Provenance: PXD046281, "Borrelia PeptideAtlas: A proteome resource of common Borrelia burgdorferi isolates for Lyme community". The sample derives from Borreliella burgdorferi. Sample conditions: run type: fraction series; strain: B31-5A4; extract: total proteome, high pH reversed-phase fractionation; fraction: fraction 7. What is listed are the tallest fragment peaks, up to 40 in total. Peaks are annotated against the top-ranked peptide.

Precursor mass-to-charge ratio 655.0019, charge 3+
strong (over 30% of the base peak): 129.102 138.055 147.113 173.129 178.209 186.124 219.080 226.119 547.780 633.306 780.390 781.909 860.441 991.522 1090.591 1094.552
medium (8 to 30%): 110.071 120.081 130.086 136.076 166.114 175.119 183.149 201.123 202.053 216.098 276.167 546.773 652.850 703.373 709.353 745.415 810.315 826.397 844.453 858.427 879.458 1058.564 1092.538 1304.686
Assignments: no ion series assigned
Best hit: unidentified
Neutral mass: 1961.984 Da